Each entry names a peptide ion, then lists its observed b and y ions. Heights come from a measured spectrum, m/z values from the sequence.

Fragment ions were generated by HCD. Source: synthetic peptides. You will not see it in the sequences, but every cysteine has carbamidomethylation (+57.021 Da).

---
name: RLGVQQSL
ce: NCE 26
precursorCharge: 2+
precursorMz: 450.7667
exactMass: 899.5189
m_z: [132.102,219.134,270.192,277.674,327.214,341.703,347.193,385.219,426.282,475.251,554.341,682.399,769.432]
I: [4599,7797,700,3999,700,2099,900,3899,7797,200,9999,8300,3401]
annotation: ["y1","y2","b2","b5^2","b3","b6^2","y3","b7^2","b4","y4","b5","b6","b7"]

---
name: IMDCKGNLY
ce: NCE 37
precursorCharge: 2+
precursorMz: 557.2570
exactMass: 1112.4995
m_z: [182.081,245.132,295.165,360.159,466.230,594.325,754.355,819.349,869.382,932.433,1000.423]
I: [9999,2199,2500,1300,700,3899,4199,5297,4599,500,3000]
annotation: ["y1","b2","y2","b3","y4","y5","y6","b7","y7","b8","y8"]

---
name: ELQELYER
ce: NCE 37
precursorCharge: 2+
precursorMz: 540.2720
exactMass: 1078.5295
m_z: [175.119,243.134,290.658,304.162,371.193,467.225,500.235,580.309,709.352,837.410,950.494]
I: [7499,1600,400,4399,1400,9999,100,9701,9799,5497,300]
annotation: ["y1","b2","y4^2","y2","b3","y3","b4","y4","y5","y6","y7"]

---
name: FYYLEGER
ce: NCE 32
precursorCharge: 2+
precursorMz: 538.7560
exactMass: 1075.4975
m_z: [175.119,311.139,361.183,474.202,490.226,603.310,766.373,929.436]
I: [500,1800,1500,400,2099,3601,9999,1700]
annotation: ["y1","b2","y3","b3","y4","y5","y6","y7"]

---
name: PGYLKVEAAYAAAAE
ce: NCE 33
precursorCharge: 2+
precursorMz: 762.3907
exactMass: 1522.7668
m_z: [148.060,155.081,219.098,290.135,318.145,361.172,394.221,429.740,431.229,465.258,546.790,559.324,582.308,603.822,617.827,653.346,658.392,787.435,858.472,929.509,965.457,1092.572,1093.552,1163.609,1206.636,1234.647,1305.684]
I: [8598,1700,9501,1700,4599,700,200,1000,4599,3601,8100,2500,9999,1800,2800,500,1600,1800,3501,7997,400,3601,1300,3401,300,2400,900]
annotation: ["y1","b2","y2","y3","b3","y4","b7^2","b8^2","b4","b9^2","b10^2","b5","b11^2","y12^2","b12^2","b13^2","b6","b7","b8","b9","y10","b10","y11","b11","y12","b12","b13"]

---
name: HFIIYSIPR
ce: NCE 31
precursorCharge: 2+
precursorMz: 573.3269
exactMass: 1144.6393
m_z: [175.119,272.172,285.135,385.256,398.219,472.288,511.303,635.351,674.366,748.435,761.398,861.519,1008.588]
I: [300,900,9198,300,2099,1100,700,2800,200,4799,100,9999,4899]
annotation: ["y1","y2","b2","y3","b3","y4","b4","y5","b5","y6","b6","y7","y8"]

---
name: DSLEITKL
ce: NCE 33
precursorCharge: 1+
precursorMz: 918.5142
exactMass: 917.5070
m_z: [203.066,260.197,316.150,361.245,445.193,474.329,558.277,603.371,659.325,716.455,787.420,803.487]
I: [1000,3300,3401,3601,9999,1400,1400,600,1100,200,100,300]
annotation: ["b2","y2","b3","y3","b4","y4","b5","y5","b6","y6","b7","y7"]

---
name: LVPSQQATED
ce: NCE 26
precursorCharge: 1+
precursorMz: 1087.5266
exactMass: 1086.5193
m_z: [364.135,525.303,563.231,653.362,691.289,724.399,825.446,875.374,954.489,974.443]
I: [100,200,600,600,400,500,400,9999,500,200]
annotation: ["y3","b5","y5","b6","y6","b7","b8","y8","b9","y9"]

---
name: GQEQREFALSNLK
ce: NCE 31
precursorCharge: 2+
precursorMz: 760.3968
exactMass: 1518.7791
m_z: [147.113,186.087,260.197,374.240,461.272,473.723,530.265,573.781,574.356,599.290,603.336,630.802,645.393,687.344,728.332,792.461,875.401,946.438,1059.522,1146.554,1260.597,1373.681]
I: [6098,1700,5200,2700,6201,1000,2199,700,1100,800,3601,600,1700,800,1800,900,2800,8500,9999,4699,9901,1999]
annotation: ["y1","b2","y2","y3","y4","b8^2","b9^2","b10^2","y5","b5","y10^2","b11^2","y6","b12^2","b6","y7","b7","b8","b9","b10","b11","b12"]

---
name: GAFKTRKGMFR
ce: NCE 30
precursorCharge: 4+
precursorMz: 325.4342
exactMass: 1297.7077
m_z: [129.066,175.119,299.169,322.187,341.868,390.890,397.726,414.569,448.250,453.228,510.249,512.298,585.832,638.344]
I: [400,1600,200,1400,400,2700,400,300,9999,500,800,8998,600,800]
annotation: ["b2","y1","y7^3","y2","y8^3","y9^3","y6^2","y10^3","y7^2","y3","y4","y8^2","y9^2","y5"]

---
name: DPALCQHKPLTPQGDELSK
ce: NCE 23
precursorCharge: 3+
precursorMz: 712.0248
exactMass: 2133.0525
m_z: [284.124,437.219,592.812,631.322,869.433,873.431]
I: [6665,6665,6665,6665,6665,9999]
annotation: ["b3","y8^2","y11^2","b11^2","y15^2","y8"]

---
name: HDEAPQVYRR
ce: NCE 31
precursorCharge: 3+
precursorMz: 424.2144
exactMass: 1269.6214
m_z: [175.119,253.093,297.180,382.136,409.735,445.254,453.173,494.283,509.775,548.762,567.289,593.352,678.284,818.463]
I: [1999,1899,100,500,1899,3000,1700,400,5400,200,9999,200,300,200]
annotation: ["y1","b2","y4^2","b3","y6^2","y7^2","b4","y3","y8^2","b9^2","y9^2","y4","b6","y6"]

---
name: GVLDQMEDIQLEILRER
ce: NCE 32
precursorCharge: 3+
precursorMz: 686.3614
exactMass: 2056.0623
m_z: [157.097,175.119,270.181,304.162,343.719,385.208,464.782,528.812,585.354,642.867,707.388,772.909,815.473,836.938,894.451,941.983,950.993]
I: [1300,1200,500,200,200,200,200,500,3200,1800,3899,6298,200,4799,9999,400,5400]
annotation: ["b2","y1","b3","y2","y5^2","b4","y7^2","y8^2","y9^2","y10^2","y11^2","y12^2","y6","y13^2","y14^2","b16^2","y15^2"]